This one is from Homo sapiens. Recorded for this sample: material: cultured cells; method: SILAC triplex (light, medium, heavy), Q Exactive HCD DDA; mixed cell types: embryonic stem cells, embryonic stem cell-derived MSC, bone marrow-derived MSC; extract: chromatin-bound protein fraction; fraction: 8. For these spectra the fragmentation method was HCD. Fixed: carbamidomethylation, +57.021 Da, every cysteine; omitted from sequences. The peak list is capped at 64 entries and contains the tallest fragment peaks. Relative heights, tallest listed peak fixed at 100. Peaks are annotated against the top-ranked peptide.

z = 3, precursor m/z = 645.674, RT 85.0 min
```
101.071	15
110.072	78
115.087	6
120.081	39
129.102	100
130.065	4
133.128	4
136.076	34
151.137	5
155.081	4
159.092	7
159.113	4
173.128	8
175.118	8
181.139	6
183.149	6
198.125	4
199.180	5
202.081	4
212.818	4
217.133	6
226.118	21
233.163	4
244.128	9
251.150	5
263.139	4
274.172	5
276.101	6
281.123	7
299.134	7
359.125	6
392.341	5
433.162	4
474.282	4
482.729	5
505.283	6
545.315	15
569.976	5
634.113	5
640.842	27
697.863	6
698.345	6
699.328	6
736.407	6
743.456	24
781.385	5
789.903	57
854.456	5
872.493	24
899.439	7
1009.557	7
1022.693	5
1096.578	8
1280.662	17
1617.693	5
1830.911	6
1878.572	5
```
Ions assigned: 175.12 -> y1, 474.28 -> y3, 545.32 -> y4, 743.46 -> y6, 872.49 -> y7, 1009.56 -> y8, 505.28 -> y8++, 1096.58 -> y9, 1280.66 -> y11, 640.84 -> y11++, 697.86 -> y12++, 789.90 -> y14++, 781.39 -> y14-NH3++, 202.08 -> internal-SN, 244.13 -> internal-DK, 281.12 -> internal-PSN-H2O, 299.13 -> internal-PSN, 110.07 -> imm(H), 159.09 -> imm(W)
Best candidate: LDKPSNPSSHEVVAWIR, confident, 99%
Modified residues: none; Formula: C86H135N25O26; Theoretical neutral mass: 1934.0010 Da; Share of listed intensity explained: 46%; Backbone bonds with an ion: 10 of 16; Organism: Homo sapiens